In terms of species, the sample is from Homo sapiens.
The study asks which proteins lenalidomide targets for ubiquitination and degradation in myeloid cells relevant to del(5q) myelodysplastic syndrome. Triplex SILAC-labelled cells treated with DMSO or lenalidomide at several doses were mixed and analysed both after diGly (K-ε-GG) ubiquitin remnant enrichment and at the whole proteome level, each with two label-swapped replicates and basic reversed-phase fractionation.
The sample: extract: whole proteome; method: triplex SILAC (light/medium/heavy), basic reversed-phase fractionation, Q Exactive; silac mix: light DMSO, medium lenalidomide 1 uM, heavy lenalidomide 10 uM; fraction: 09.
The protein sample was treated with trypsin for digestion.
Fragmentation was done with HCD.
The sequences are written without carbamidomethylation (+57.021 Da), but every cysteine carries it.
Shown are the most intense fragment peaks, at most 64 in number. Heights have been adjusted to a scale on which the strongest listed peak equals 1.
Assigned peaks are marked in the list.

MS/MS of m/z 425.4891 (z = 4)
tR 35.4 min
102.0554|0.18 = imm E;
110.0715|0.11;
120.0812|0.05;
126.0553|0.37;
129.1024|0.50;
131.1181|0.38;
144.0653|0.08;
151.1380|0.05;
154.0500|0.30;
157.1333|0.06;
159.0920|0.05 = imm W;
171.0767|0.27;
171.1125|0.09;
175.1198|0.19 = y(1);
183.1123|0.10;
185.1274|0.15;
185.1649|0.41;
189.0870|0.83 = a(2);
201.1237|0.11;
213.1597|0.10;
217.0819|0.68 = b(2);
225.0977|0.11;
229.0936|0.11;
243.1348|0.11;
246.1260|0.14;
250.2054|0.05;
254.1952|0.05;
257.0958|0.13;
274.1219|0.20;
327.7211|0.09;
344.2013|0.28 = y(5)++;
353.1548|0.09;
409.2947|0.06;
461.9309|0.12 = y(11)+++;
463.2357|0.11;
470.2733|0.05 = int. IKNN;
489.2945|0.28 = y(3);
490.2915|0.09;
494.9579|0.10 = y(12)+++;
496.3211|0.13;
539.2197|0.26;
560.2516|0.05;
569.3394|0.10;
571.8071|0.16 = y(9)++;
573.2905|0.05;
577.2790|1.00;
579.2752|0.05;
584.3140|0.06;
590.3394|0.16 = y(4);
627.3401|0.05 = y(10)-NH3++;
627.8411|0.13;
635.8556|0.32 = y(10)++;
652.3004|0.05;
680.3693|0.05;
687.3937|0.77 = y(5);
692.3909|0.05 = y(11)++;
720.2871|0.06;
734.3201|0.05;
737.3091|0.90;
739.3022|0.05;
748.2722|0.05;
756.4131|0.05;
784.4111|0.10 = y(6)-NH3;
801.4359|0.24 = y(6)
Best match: SEVIKNNLNPTWKR
Certainty: very high
Modifications: none; Chemical formula: C75H123N23O22; Cleavages seen: 9 of 13; From protein: Copine-1 (CPNE1, Q99829); Protein positions: 178-191; Residues the ladder does not order: S1-E2, N6-L8, W12-K13